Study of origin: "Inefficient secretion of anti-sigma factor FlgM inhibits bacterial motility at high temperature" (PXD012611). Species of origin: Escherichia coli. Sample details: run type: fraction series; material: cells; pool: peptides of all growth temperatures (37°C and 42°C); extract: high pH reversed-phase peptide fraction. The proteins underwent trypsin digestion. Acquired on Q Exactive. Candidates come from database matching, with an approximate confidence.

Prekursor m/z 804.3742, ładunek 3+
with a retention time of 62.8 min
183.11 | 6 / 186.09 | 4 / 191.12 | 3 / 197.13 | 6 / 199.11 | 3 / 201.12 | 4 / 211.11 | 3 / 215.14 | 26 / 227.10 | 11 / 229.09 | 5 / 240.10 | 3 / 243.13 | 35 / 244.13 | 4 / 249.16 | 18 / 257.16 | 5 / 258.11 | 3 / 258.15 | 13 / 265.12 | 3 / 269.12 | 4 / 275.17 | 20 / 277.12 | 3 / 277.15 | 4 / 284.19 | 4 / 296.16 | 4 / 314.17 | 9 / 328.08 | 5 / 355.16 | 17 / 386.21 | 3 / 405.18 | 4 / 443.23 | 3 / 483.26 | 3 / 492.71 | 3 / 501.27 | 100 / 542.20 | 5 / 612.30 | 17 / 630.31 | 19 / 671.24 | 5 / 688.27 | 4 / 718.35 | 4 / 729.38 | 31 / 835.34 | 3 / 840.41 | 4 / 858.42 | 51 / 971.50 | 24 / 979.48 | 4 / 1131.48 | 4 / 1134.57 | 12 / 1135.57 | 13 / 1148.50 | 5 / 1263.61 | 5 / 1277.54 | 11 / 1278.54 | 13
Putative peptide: ELAFEQMNNAEYIEVEPEQK (0.99)
PTMs: none
Molecular formula: C105H159N25O38S
Calculated monoisotopic mass: 2410.0999 Da
Cleavages seen: 11 of 19
Protein match: ATP-dependent RNA helicase RhlB (rhlB, Q8XAT4)
Position in protein: 207-226
Protein's organism: Escherichia coli
Measured neutral mass: 2410.101 Da
Order taken from the database: E1-L2, F4-Q6, M7-A10, P17-E18, Q19-K20
Ions assigned:
  186.09 int. NA
  199.11 int. EP-CO
  215.14 a2
  227.10 int. EP
  229.09 int. NN
  240.10 int. EQ-H2O
  243.13 b2
  249.16 int. YI-CO
  257.16 y2-H2O
  258.11 int. EQ
  258.15 y2-NH3
  275.17 y2
  277.12 int. FE
  277.15 int. YI
  296.16 b3-H2O
  314.17 b3
  355.16 int. PEQ
  386.21 y3-H2O
  405.18 int. FEQ
  443.23 b4-H2O
  483.26 y4-H2O
  501.27 y4
  612.30 y5-H2O
  630.31 y5
  718.35 b6
  729.38 y6
  840.41 y7-H2O
  858.42 y7
  971.50 y8
  1131.48 b10-NH3
  1134.57 y9
  1135.57 y9 M+1
  1148.50 b10
  1263.61 y10
  1277.54 b11
  1278.54 b11 M+1